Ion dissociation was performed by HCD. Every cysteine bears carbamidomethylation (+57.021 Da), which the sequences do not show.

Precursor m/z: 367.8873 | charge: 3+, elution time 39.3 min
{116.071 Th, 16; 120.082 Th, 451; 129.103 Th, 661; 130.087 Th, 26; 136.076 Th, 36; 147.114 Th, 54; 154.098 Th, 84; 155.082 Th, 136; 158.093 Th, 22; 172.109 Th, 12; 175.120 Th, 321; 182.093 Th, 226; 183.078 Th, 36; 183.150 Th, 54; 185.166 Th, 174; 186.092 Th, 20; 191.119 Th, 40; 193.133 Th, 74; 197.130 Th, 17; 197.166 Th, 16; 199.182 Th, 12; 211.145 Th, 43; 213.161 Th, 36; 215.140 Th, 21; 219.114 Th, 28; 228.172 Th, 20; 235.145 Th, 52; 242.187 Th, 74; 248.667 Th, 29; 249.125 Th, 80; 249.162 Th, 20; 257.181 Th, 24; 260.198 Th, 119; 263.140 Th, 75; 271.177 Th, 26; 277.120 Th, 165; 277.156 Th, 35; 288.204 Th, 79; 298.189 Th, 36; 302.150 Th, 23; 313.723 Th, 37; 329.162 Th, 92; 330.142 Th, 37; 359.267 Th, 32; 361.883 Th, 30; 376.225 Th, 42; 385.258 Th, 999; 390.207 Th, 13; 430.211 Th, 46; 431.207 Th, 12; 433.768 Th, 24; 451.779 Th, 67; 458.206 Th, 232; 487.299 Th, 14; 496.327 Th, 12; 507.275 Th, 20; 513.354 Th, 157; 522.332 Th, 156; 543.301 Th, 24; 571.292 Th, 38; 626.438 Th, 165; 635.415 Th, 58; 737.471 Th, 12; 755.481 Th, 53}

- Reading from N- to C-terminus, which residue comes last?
  Arginine (R)

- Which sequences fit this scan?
  QAFELKPLR
Posterior probability: 99%

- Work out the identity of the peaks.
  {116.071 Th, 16 ?; 120.082 Th, 451 Imm-F; 129.103 Th, 661 ?; 130.087 Th, 26 ?; 136.076 Th, 36 ?; 147.114 Th, 54 ?; 154.098 Th, 84 ?; 155.082 Th, 136 ?; 158.093 Th, 22 y1-NH3+; 172.109 Th, 12 a2+; 175.120 Th, 321 y1+; 182.093 Th, 226 b2-H2O+; 183.078 Th, 36 b2-NH3+; 183.150 Th, 54 int PL-CO; 185.166 Th, 174 ?; 186.092 Th, 20 ?; 191.119 Th, 40 int AF-CO; 193.133 Th, 74 y3++; 197.130 Th, 17 ?; 197.166 Th, 16 ?; 199.182 Th, 12 ?; 211.145 Th, 43 int PL; 213.161 Th, 36 ?; 215.140 Th, 21 ?; 219.114 Th, 28 int AF; 228.172 Th, 20 ?; 235.145 Th, 52 ?; 242.187 Th, 74 int LK; 248.667 Th, 29 y4-NH3++; 249.125 Th, 80 int FE-CO; 249.162 Th, 20 ?; 257.181 Th, 24 y4++; 260.198 Th, 119 ?; 263.140 Th, 75 ?; 271.177 Th, 26 y2-NH3+; 277.120 Th, 165 int FE; 277.156 Th, 35 ?; 288.204 Th, 79 y2+; 298.189 Th, 36 ?; 302.150 Th, 23 ?; 313.723 Th, 37 y5++; 329.162 Th, 92 b3-H2O+; 330.142 Th, 37 ?; 359.267 Th, 32 ?; 361.883 Th, 30 precursor-H2O+++; 376.225 Th, 42 ?; 385.258 Th, 999 y3+; 390.207 Th, 13 int FEL; 430.211 Th, 46 ?; 431.207 Th, 12 ?; 433.768 Th, 24 ?; 451.779 Th, 67 y7++; 458.206 Th, 232 b4-H2O+; 487.299 Th, 14 y8++; 496.327 Th, 12 y4-NH3+; 507.275 Th, 20 ?; 513.354 Th, 157 y4+; 522.332 Th, 156 ?; 543.301 Th, 24 ?; 571.292 Th, 38 b5-H2O+; 626.438 Th, 165 y5+; 635.415 Th, 58 ?; 737.471 Th, 12 y6-H2O+; 755.481 Th, 53 y6+}

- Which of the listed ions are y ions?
  y1, y2, y3, y4, y5, y6, y7 and y8.